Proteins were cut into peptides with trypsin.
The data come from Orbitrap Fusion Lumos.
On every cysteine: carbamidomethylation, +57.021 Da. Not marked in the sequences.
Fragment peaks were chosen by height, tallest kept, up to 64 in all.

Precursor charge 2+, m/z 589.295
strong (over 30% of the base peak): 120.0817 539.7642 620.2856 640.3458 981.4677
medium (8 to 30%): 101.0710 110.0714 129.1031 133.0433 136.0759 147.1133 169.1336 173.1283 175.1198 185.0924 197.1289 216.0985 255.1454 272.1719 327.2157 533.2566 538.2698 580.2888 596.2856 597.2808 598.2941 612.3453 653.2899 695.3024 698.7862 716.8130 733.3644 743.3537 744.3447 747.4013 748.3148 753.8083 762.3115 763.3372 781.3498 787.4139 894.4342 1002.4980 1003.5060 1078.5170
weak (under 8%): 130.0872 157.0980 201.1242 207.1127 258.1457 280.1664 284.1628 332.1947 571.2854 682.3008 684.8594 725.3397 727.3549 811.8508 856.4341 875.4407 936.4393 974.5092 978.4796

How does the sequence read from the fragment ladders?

The uncharged mass of the precursor at m/z 589.295 (2+) is 1176.575 Da.

Start at 19.018 (water plus a proton) and follow the y series from the C-terminus:
y1 175.1198: +156.1020 = R
y 653.2899: +478.1701 = a gap (residues unknown)
y 781.3498: +128.0599 = Q
y 894.4342: +113.0844 = L/I
y 981.4677: +87.0335 = S
y 1078.5170: +97.0493 = P
The last y ion falls 99.07 short of MH+, which corresponds to V

From a start of one proton (1.007), the b ions read from the N-terminal end:
b2 197.1289: +196.1216 = a gap (could be P + V, in either order)
b3 284.1628: +87.0339 = S

Putting the steps together: VPSLQ<gap 478.1701>R. This is not a full sequence. Any L could be I.

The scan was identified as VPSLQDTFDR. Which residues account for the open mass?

478.1701 Da is DTFD, whose residues add up to 478.170.
Peptide mass: 1176.578 Da (calculated).

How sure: 99%
Interpreted peaks: {"101.0710": "imm(Q)", "120.0817": "imm(F)", "169.1336": "a2", "175.1198": "y1", "197.1289": "b2", "284.1628": "b3", "539.7642": "y9^2", "580.2888": "prec-H2O^2", "653.2899": "y5", "763.3372": "y6-H2O", "781.3498": "y6", "894.4342": "y7", "981.4677": "y8", "1078.5170": "y9"}